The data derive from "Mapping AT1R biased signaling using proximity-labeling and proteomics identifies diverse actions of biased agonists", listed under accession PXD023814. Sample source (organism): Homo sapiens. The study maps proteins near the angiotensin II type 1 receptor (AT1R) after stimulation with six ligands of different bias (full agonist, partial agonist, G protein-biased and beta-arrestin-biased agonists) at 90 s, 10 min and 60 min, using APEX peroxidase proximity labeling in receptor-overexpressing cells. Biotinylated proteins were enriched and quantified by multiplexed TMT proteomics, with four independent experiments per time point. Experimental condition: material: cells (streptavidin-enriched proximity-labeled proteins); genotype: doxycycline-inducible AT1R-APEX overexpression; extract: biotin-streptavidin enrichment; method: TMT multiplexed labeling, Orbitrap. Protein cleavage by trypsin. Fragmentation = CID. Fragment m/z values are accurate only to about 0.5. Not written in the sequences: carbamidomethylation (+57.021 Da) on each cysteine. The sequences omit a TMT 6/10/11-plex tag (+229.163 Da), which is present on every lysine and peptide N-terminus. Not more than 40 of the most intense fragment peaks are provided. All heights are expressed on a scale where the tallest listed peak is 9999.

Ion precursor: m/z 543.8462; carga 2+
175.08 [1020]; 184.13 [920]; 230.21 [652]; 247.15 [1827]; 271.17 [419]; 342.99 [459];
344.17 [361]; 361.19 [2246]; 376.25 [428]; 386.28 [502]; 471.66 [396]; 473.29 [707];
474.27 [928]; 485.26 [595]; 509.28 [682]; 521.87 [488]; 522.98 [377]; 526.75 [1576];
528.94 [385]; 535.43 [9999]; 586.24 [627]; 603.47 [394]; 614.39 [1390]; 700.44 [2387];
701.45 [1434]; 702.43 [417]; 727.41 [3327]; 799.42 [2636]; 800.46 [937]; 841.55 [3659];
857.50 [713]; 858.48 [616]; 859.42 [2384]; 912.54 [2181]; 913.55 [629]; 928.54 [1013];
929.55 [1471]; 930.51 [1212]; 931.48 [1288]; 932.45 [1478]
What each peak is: 175.08 [y(1)] | 271.17 [y(2)-17] | 386.28 [b(2)] | 473.29 [b(3)] | 586.24 [b(4)] | 614.39 [y(5)] | 700.44 [b(5)] | 701.45 [y(6)] | 702.43 [y(6) M+1] | 799.42 [b(6)] | 800.46 [y(7)] | 912.54 [b(7)] | 913.55 [b(7) M+1]
Best candidate: GVSINVLR - 0.99
Mods: only the fixed ones
Intensity explained: 28%
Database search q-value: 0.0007
Protein's organism: Homo sapiens
Observed mass: 1085.678 Da